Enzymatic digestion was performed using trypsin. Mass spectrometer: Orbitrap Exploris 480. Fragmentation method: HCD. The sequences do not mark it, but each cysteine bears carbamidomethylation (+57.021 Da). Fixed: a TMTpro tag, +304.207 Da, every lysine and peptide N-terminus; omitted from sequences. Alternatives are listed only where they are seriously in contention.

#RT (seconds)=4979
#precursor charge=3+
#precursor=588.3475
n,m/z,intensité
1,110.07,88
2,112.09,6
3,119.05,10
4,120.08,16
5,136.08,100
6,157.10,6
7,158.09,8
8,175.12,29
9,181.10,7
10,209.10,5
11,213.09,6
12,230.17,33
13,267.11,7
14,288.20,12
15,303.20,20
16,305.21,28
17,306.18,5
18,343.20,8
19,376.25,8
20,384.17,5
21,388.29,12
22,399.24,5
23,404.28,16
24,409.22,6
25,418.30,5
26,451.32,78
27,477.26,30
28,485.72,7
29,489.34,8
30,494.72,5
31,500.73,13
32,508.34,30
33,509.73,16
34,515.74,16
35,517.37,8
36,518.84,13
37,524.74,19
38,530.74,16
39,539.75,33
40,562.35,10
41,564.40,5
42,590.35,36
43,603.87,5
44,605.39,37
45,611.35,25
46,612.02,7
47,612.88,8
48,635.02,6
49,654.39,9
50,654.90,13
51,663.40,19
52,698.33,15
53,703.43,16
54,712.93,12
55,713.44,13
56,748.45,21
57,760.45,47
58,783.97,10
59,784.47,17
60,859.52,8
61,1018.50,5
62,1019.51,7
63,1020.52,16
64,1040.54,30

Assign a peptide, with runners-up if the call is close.
GDIIGVQGNPGK - very strong

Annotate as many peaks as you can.
303.20  y3++
305.21  cleaved tag
451.32  y1
477.26  b2
508.34  y2
562.35  a3
590.35  b3
605.39  y3
703.43  b4
760.45  b5
859.52  b6

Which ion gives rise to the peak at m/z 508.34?
That's y2 at m/z 508.34, in other words the last 2 residues (GK), charge 1+.

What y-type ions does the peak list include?
y1, y2 and y3.